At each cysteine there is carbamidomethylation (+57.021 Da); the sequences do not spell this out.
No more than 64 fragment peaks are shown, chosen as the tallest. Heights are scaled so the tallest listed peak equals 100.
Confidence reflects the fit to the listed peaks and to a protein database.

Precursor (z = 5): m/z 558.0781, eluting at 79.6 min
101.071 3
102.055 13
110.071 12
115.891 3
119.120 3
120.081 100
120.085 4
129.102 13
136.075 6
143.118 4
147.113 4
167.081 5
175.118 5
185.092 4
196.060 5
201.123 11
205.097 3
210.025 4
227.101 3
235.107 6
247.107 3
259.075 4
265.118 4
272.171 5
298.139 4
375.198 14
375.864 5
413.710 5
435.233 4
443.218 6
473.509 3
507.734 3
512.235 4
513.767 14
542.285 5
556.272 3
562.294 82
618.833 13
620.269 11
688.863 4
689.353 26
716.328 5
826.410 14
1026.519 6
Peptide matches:
#1 EM(ox)SEKLPEAVDFGTLPSLHFVHMR	high, 90%
Elemental formula: C124H192N32O37S2; Theoretical neutral mass: 2785.3568 Da; Precursor mass error: -0.9 ppm; From protein: G-rich sequence factor 1 (Grsf1, Q8C5Q4); Location: 382-405; Precursor neutral mass: 2785.354 Da; Order taken from the database: E1-T14, S17-L18, H22-M23
Ions assigned:
* 102.055 = a(1)
* 110.071 = imm(H)
* 120.081 = imm(F)
* 167.081 = internal PS-H2O
* 175.118 = y(1)
* 185.092 = internal PS
* 201.123 = internal SL
* 205.097 = internal FG
* 227.101 = internal PE
* 259.075 = b(2)-H2O
* 298.139 = internal PEA
* 375.198 = y(9)+++
* 413.710 = y(6)++
* 435.233 = internal PSLH
* 443.218 = y(3)
* 512.235 = internal PEAVD
* 513.767 = y(8)++
* 542.285 = y(4)
* 562.294 = y(9)++
* 618.833 = y(10)++
* 688.863 = y(12)-H2O++
* 689.353 = y(5)
* 716.328 = b(6)-H2O
* 826.410 = y(6)
* 1026.519 = y(8)

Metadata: The biological source of the sample is Mus musculus. Digestion was done with trypsin. The spectra were recorded on Q Exactive HF.